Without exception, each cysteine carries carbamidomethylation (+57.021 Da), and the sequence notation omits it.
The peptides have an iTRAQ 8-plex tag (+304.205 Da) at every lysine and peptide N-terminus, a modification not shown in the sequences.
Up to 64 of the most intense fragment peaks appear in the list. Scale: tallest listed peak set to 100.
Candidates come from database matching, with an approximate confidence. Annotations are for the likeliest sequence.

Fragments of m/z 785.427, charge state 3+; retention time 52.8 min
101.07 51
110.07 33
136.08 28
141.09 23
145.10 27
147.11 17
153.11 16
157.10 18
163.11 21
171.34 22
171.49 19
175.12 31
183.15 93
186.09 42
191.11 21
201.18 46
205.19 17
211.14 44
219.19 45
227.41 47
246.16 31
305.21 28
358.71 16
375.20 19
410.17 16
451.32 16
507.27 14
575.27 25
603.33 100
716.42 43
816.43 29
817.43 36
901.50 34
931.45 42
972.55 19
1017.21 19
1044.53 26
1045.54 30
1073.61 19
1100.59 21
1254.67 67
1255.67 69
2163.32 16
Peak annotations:
175.12  y1 +R
246.16  y2 +A
375.20  y3 +E
575.27  y5 +AE
816.43  y7 +QL
931.45  y8 +D
1044.53  y9 +I
1254.67  y11 +PI
603.33  b3 +PSN
716.42  b4 +I
901.50  b6 +GQ
972.55  b7 +A
1100.59  b8 +Q
101.07  Imm-Q
1045.54  y9+i
1255.67  y11+i
Proposed peptide: PSNIGQAQPIIDQLAEEAR (almost certain, 99%)
Modified residues: only the fixed ones
Explained intensity: 46%
Residues whose order the peaks leave open: P1-N3, G5-Q6, P9-I10, Q13-L14, A15-E16

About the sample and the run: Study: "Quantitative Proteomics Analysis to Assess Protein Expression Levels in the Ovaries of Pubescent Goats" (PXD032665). Biological source: Capra hircus. Sample details: strain: Anhui white goat; material: ovary; itraq mix: prepubertal and pubertal ovaries. For digestion, trypsin was used. The mass spectrometer used for acquisition was Q Exactive HF.